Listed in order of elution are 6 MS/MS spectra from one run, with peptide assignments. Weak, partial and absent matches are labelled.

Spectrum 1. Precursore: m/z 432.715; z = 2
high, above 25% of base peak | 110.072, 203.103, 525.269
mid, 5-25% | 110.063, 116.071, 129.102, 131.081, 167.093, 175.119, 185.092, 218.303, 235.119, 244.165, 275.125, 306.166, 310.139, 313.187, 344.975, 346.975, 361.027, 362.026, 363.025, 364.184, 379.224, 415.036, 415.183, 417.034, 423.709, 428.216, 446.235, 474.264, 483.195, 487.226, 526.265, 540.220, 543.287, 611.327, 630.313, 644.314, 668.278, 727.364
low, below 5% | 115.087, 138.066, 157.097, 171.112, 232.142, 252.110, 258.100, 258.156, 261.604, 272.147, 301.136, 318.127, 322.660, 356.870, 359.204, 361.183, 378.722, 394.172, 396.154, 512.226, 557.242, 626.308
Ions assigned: 203.10: y_2, 318.13: y_3, 415.18: y_4, 543.29: y_5, 272.15: y_5^2, 630.31: y_6, 727.36: y_7, 364.18: y_7^2, 235.12: b_2, 185.09: y_2-H2O, 525.27: y_5-H2O, 644.31: b_6-H2O, 322.66: b_6-H2O^2, 423.71: precursor-H2O^2, 310.14: internal PDP, 313.19: internal PSK, 428.22: internal SKPD, 110.07: imm. H
ID: HPSKPDPS
ID confidence: almost certain
Calculated mass: 863.4137 Da
Stretches of unproven order: P7-S8

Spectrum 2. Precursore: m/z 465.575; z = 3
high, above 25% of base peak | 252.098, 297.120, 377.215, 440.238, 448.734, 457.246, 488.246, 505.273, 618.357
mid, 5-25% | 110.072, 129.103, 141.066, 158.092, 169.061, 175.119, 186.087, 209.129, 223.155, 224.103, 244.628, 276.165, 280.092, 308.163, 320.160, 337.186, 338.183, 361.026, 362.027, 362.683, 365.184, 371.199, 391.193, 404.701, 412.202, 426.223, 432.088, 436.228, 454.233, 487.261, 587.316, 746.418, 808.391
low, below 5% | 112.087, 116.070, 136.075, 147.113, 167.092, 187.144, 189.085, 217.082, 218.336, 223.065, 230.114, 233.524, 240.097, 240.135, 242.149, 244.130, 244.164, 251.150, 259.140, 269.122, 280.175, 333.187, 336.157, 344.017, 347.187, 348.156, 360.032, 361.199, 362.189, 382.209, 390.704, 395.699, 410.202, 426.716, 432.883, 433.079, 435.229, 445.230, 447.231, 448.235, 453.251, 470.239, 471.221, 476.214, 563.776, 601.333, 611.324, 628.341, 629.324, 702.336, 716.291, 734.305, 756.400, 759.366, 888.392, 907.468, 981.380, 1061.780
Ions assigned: 175.12: y_1, 391.19: y_3, 488.25: y_4, 244.63: y_4^2, 587.32: y_5, 702.34: y_6, 629.32: y_10^2, 251.15: b_2, 347.19: b_5^2, 808.39: b_6, 404.70: b_6^2, 907.47: b_7, 454.23: b_7^2, 158.09: y_1-NH3, 470.24: y_4-H2O, 471.22: y_4-NH3, 563.78: y_9-H2O^2, 361.20: b_3-H2O, 338.18: b_5-H2O^2, 395.70: b_6-H2O^2, 445.23: b_7-H2O^2, 223.16: a_2, 110.07: imm. H, 112.09: imm. R-NH3
ID: HIQKE[+57.0215]DVPSER
ID confidence: about even
Alternative assignments: HIQK[+57.0215]EDVPSER - less likely; HIQKED[+57.0215]VPSER - less likely

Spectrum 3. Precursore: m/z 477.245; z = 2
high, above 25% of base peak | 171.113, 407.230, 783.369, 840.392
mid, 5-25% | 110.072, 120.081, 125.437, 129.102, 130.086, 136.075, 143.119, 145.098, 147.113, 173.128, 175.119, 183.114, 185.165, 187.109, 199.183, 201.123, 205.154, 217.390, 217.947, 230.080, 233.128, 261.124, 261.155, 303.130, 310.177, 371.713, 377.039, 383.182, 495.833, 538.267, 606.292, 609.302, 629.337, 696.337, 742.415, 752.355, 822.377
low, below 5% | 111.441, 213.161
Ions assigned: 147.11: y_1, 310.18: y_2, 407.23: y_3, 538.27: y_4, 609.30: y_5, 696.34: y_6, 783.37: y_7, 840.39: y_8, 171.11: b_2, 129.10: y_1-H2O, 130.09: y_1-NH3, 261.12: y_4-NH3^2, 383.18: y_7-H2O^2, 822.38: y_8-H2O, 143.12: a_2, 303.13: internal GSSA, 136.08: imm. Y
ID: IGSSAMPYK
ID confidence: almost certain
Calculated mass: 952.4688 Da
Stretches of unproven order: none

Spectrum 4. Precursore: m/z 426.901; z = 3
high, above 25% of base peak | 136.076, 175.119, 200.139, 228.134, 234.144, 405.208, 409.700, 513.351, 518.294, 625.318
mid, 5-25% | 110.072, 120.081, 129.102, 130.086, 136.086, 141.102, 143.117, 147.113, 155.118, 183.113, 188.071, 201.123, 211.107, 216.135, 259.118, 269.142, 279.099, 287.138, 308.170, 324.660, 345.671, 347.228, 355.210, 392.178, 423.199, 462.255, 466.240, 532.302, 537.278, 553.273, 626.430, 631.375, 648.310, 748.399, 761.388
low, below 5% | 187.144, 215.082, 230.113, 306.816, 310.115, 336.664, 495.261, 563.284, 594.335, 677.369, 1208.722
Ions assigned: 175.12: y_1, 405.21: y_3, 518.29: y_4, 631.38: y_5, 308.17: b_2, 423.20: b_3, 648.31: b_5, 324.66: b_5^2, 761.39: b_6, 287.14: y_2-NH3, 110.07: imm. H
ID: IH[+57.0215]DPQLLTER
ID confidence: about even
Alternative assignments: [+57.0215]-IHDPQLLTER - less likely

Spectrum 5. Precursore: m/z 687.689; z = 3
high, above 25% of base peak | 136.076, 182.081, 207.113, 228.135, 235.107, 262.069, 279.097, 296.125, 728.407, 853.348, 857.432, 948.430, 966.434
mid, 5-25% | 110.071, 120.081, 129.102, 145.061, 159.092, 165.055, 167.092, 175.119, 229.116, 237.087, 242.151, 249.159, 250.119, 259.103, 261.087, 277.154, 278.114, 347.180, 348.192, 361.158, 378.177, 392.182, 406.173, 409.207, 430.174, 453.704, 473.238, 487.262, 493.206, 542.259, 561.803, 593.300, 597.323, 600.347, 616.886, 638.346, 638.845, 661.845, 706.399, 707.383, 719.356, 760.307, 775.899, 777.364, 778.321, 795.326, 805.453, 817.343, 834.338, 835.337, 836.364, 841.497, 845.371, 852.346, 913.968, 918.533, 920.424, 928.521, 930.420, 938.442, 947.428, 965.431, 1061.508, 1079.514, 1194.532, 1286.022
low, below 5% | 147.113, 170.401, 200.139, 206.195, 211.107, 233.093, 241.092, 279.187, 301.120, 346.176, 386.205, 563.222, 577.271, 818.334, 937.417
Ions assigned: 175.12: y_1, 487.26: y_5, 600.35: y_6, 728.41: y_8, 841.50: y_9, 928.52: y_10, 561.80: y_11^2, 597.32: y_12^2, 661.85: y_13^2, 719.36: y_14^2, 775.90: y_15^2, 857.43: y_16^2, 913.97: y_17^2, 235.11: b_2, 348.19: b_3, 207.11: a_2, 242.15: internal IGA, 392.18: internal YLD, 110.07: imm. H, 136.08: imm. Y
ID: AYLYLDEAH[+57.0215]SIGALGPTGR
ID confidence: highly likely
Calculated mass: 2060.0327 Da
Stretches of unproven order: A1-Y2, G12-A13, G15-G18

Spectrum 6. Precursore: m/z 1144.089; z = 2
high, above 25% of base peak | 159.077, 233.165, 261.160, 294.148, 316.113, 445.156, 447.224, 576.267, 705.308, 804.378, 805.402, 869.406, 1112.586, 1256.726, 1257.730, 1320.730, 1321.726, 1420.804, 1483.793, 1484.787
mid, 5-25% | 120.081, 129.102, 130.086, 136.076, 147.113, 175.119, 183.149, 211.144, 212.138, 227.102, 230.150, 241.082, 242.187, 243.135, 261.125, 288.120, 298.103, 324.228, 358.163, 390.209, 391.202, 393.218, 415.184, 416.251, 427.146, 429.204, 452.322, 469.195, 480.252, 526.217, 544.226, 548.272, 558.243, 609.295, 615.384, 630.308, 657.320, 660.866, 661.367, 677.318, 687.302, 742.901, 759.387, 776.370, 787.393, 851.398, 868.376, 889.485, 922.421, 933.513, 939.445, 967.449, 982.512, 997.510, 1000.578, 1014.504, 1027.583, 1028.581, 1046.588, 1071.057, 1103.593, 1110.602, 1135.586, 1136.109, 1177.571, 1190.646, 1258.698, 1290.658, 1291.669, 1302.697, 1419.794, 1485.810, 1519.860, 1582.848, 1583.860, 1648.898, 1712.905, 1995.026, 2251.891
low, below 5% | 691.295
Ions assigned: 147.11: y_1, 294.15: y_2, 393.22: y_3, 480.25: y_4, 609.30: y_5, 869.41: y_7, 997.51: y_8, 1110.60: y_9, 1320.73: y_11, 660.87: y_11^2, 1483.79: y_12, 1582.85: y_13, 261.16: b_2, 447.22: b_3, 576.27: b_4, 705.31: b_5, 804.38: b_6, 967.45: b_7, 1177.57: b_9, 1290.66: b_10, 129.10: y_1-H2O, 130.09: y_1-NH3, 230.15: y_2-CH4SO, 416.25: y_4-CH4SO, 851.40: y_7-H2O, 1046.59: y_9-CH4SO, 1256.73: y_11-CH4SO, 1302.70: y_11-H2O, 1419.79: y_12-CH4SO, 687.30: b_5-H2O, 233.17: a_2, 548.27: a_4, 677.32: a_5, 939.45: a_7, 1135.59: precursor-NH3^2, 324.23: internal PLL, 358.16: internal EEV, 427.15: internal E[+57.0215]EE-H2O, 445.16: internal E[+57.0215]EE, 452.32: internal PLLK, 544.23: internal E[+57.0215]EEV, 558.24: internal LE[+57.0215]EE, 120.08: imm. F, 136.08: imm. Y, 661.37: y_11^2+i, 1257.73: y_11-CH4SO+i, 1291.67: b_10+i, 1321.73: y_11+i, 1420.80: y_12-CH4SO+i, 1484.79: y_12+i
ID: FLE[+57.0215]EEVYPLLKPYESVM[+15.9949]K
ID confidence: about even
Alternative assignments: FLEE[+57.0215]EVYPLLKPYESVM[+15.9949]K - less likely

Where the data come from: The material is from Homo sapiens. The proteins underwent trypsin digestion. Instrument: Q Exactive, HCD.